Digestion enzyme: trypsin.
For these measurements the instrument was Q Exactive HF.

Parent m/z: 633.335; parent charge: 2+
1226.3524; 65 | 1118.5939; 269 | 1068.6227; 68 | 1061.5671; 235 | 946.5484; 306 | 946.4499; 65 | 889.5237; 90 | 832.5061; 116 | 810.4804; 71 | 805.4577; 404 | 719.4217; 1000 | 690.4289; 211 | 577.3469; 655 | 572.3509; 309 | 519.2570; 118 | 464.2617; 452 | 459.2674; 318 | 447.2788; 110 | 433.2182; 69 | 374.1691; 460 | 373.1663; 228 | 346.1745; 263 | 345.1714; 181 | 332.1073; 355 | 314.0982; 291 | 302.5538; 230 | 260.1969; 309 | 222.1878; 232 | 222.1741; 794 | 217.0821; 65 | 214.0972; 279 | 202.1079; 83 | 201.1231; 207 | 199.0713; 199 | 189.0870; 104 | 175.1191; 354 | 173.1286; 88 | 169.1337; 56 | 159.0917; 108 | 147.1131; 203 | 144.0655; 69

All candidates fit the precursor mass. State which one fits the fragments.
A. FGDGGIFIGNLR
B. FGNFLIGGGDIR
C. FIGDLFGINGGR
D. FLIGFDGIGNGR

Final answer: A, FGDGGIFIGNLR. How many b and y ions does each candidate match? 9 for A, 3 for B, 2 for C and 2 for D.

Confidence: 99%
Fragment ions: y(1) (175.1191) | y(4) (459.2674) | y(5) (572.3509) | y(6) (719.4217) | y(7) (832.5061) | y(8) (889.5237) | y(9) (946.5484) | y(10) (1061.5671) | y(11) (1118.5939)